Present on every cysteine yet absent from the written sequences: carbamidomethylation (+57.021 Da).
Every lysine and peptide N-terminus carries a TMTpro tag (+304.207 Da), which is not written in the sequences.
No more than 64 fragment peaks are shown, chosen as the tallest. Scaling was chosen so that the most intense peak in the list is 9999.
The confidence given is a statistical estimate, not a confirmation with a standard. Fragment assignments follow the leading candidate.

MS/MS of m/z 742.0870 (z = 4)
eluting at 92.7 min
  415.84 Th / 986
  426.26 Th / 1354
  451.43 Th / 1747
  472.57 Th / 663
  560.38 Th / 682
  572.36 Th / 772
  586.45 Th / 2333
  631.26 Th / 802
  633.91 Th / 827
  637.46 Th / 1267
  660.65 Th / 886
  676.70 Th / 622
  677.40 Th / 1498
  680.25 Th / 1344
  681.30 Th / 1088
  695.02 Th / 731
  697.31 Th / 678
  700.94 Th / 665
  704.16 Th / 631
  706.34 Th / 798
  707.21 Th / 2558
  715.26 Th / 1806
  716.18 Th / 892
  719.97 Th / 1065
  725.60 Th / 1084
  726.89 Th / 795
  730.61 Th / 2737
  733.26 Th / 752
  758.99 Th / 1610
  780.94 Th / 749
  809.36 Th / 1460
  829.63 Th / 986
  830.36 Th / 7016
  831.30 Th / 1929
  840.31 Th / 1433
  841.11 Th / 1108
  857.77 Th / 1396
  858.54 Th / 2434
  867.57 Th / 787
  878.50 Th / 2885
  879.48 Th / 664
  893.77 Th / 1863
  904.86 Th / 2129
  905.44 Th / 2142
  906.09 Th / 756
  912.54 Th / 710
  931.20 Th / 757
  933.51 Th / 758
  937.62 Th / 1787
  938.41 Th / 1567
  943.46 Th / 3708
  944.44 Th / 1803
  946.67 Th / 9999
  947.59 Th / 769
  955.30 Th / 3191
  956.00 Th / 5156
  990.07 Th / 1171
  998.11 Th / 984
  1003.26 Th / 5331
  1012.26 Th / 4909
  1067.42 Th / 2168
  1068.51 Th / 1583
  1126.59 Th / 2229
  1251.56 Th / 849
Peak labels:
426.26 y4
715.26 y6
830.36 y7
415.84 y7^2
943.46 y8
725.60 y12^2
857.77 y14^2
572.36 y14^3
893.77 y15^2
633.91 y16^3
676.70 y17^3
719.97 y18^3
680.25 b3
809.36 b4
1067.42 b6
1251.56 b8
695.02 b9^2
758.99 b10^2
840.31 b11^2
904.86 b12^2
955.30 b13^2
1012.26 b14^2
697.31 y6-18
946.67 b13-18^2
1003.26 b14-18^2
716.18 y6+i
831.30 y7+i
944.44 y8+i
Best match: MEDEEELAHQYETIIDECGHGR
Confidence: almost certain
Precursor error: -0.0 ppm
Intensity explained: 56%
Bond coverage: 15 of 21
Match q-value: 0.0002
Protein's organism: Mus musculus

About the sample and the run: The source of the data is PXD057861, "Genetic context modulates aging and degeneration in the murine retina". The material is from Mus musculus. Conditions of this sample: material: retina; mixed conditions: nine mouse strains at 4, 12 and 18 months, both sexes, plus pooled carrier channel. Proteolysis: trypsin. Spectra were recorded on Orbitrap Eclipse using CID fragmentation. Expect fragment mass errors of up to 0.5 m/z.